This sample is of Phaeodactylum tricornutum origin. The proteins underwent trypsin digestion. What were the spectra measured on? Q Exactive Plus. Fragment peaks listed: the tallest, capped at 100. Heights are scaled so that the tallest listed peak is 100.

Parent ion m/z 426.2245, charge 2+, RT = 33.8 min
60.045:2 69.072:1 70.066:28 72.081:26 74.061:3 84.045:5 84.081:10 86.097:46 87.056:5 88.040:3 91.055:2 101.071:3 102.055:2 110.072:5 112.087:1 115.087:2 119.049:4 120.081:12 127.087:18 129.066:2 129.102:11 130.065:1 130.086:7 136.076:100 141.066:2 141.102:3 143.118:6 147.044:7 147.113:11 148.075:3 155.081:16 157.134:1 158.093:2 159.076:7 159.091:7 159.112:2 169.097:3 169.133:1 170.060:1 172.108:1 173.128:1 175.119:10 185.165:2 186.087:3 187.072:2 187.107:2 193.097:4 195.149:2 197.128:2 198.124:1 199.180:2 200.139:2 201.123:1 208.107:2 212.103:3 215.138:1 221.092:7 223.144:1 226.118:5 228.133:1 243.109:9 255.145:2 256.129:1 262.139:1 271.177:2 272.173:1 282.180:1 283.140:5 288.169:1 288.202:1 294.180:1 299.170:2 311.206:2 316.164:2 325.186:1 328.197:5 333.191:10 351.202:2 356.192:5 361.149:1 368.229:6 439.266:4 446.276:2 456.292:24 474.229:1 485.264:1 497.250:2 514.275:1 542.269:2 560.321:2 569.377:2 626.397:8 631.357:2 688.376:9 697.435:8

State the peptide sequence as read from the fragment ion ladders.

The precursor has m/z 426.2245 and charge 2+, which gives a neutral mass of 850.434 Da.

The y series goes from the C-terminus, and its starting value is water plus a proton (19.018):
y1 147.113: +128.095 = K
y2 333.191: +186.078 = W
y3 446.276: +113.085 = L/I
y4 560.321: +114.045 = N
y5 631.357: +71.036 = A
y6 688.376: +57.019 = G
Step from the final y ion to the whole peptide (MH+): 163.07 = Y

So the match is YGANLWK, and its mass works out to 850.434 Da. Telling L from I takes more than these masses.

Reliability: very strong
Assigned peaks: 84.081 = imm. K-NH3, 86.097 = imm. L/I, 87.056 = imm. N, 129.102 = y1-H2O, 130.086 = y1-NH3, 136.076 = imm. Y, 147.113 = y1, 159.091 = imm. W, 193.097 = a2, 221.092 = b2, 243.109 = int(GAN), 299.170 = int(ANL), 316.164 = y2-NH3, 333.191 = y2, 356.192 = int(GANL), 446.276 = y3, 560.321 = y4, 631.357 = y5, 688.376 = y6
Probable second peptide in the scan: GPAGIPALR [z=2] - 155.081 = b2, 175.119 = y1, 226.118 = b3, 283.140 = b4, 288.202 = y2, 456.292 = y4, 569.377 = y5, 626.397 = y6, 697.435 = y7